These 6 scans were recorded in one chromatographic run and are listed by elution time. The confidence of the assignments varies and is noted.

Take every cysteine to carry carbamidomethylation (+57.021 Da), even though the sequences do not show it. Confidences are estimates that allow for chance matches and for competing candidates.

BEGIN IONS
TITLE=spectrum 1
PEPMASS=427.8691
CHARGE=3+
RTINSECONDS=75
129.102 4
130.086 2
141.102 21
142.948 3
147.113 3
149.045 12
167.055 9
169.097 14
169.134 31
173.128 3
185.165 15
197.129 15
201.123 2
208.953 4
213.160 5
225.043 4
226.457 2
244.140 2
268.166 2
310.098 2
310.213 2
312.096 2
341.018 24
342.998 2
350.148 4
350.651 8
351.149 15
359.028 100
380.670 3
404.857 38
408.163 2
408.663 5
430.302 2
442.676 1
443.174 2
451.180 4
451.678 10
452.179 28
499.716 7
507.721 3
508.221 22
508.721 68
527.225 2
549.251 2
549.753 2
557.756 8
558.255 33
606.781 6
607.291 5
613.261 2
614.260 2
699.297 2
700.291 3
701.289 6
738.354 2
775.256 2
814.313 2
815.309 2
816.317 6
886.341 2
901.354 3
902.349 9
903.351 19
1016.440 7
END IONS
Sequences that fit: no peptide assigned

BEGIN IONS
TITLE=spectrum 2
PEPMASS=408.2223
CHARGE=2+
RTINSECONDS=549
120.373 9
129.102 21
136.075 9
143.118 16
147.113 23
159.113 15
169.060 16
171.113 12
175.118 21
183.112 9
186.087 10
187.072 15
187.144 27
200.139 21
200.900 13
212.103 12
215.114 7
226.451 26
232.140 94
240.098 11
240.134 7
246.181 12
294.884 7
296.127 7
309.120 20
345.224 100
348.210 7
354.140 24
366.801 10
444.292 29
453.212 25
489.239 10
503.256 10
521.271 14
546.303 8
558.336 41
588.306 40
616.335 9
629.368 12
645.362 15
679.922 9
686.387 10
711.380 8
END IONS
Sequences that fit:
1. EGANVIGR, 0.99
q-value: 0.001
Peaks accounted for: 175.118 [y1], 232.140 [y2], 345.224 [y3], 444.292 [y4], 558.336 [y5], 629.368 [y6], 686.387 [y7], 187.072 [b2], 215.114 [y2-NH3], 169.060 [b2-H2O], 240.098 [b3-H2O], 354.140 [b4-H2O], 453.212 [b5-H2O], 143.118 [int IG-CO], 171.113 [int IG], 186.087 [int AN]

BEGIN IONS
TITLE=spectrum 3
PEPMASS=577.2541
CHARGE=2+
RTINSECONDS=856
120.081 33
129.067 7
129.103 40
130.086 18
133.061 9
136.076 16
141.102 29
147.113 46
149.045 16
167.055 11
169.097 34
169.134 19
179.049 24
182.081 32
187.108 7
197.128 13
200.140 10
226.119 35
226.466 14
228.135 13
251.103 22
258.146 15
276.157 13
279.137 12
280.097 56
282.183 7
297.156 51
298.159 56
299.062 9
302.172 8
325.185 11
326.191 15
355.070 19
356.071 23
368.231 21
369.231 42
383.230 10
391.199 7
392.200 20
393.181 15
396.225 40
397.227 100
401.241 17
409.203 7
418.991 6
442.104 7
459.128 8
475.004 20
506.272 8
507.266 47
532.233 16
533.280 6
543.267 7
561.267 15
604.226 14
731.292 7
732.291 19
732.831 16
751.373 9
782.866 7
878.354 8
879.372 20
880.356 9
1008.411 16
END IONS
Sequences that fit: unassigned

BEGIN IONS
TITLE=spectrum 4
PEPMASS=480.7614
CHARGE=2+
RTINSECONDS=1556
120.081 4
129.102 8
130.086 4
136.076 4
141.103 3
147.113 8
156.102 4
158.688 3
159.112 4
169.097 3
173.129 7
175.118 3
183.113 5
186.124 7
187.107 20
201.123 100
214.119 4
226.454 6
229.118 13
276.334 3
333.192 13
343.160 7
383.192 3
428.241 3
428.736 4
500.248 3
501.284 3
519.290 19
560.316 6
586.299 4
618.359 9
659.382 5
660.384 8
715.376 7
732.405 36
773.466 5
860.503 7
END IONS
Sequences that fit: not identified

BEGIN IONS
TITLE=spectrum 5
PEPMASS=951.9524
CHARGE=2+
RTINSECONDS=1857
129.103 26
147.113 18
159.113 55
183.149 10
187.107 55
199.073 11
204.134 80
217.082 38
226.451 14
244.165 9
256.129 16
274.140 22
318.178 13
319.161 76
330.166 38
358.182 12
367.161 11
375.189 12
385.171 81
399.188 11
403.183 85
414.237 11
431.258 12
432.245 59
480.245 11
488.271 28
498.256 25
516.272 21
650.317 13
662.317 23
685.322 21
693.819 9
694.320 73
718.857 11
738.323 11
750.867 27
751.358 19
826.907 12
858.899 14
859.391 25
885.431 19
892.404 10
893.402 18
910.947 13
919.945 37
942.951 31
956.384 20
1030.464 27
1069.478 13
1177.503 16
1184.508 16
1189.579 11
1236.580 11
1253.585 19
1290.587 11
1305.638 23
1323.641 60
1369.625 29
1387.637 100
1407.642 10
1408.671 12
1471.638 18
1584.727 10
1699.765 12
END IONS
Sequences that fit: unassigned

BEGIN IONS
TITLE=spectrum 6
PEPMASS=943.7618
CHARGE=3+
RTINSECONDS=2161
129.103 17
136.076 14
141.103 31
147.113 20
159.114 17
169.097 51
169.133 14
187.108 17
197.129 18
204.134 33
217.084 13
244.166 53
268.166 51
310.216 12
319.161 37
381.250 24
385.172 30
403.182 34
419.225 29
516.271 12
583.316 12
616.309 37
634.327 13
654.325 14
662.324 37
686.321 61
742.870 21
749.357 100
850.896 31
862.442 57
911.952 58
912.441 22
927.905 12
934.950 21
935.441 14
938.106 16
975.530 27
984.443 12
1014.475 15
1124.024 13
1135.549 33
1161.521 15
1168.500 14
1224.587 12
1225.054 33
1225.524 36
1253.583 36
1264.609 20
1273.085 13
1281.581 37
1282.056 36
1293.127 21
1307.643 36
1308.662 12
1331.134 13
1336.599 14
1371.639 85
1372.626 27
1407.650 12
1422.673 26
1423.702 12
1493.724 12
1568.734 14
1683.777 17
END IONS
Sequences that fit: no confident match

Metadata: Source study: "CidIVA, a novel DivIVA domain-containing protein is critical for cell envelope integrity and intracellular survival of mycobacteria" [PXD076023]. Sample details: organism: Mycobacterium smegmatis; material: cell lysate immunoprecipitate; treatment: anti-FLAG pull-down; time: 12 h growth. Digested with trypsin. Instrument: orbitrap; fragmentation: HCD.